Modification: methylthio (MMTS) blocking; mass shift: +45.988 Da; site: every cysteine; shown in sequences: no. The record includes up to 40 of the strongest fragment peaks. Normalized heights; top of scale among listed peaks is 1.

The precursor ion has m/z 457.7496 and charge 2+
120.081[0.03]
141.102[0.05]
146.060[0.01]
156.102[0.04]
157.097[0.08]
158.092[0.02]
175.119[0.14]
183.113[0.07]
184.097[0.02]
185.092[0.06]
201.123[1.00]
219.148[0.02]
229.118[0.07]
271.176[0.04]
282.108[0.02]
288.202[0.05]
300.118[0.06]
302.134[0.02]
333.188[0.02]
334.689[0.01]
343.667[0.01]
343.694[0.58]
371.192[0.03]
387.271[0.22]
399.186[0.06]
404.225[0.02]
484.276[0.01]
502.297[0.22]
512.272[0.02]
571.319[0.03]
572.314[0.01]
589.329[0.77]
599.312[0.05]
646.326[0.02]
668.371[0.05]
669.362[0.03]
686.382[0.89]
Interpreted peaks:
  157.097 int PS-CO
  158.092 y1-NH3
  175.119 y1
  185.092 int PS
  201.123 a2
  229.118 b2
  271.176 y2-NH3
  282.108 int PSD-H2O
  288.202 y2
  300.118 int PSD
  302.134 int SDV
  334.689 y6-H2O^2+
  343.694 y6^2+
  387.271 y3
  399.186 int PSDV
  502.297 y4
  512.272 int PSDVL
  571.319 y5-H2O
  589.329 y5
  668.371 y6-H2O
  669.362 y6-NH3
  686.382 y6
Best match: DLPSDVLR
Confidence in the match: 0.99
Other contenders: n/a
Modified residues: none | Error: -2.5 ppm | Share of listed intensity explained: 92% | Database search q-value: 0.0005 | Protein: Ubiquitin-specific protease family C19-related protein (MARPO_YA0007, A0A2R6VWY6) | Protein's organism: Marchantia polymorpha | Observed mass: 913.485 Da | Order not fixed by the main ion series: D1-L2

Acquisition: The sample was prepared from Marchantia polymorpha. For digestion, trypsin was used. The fragmentation method was HCD, and the measurements were made on Orbitrap Exploris 480.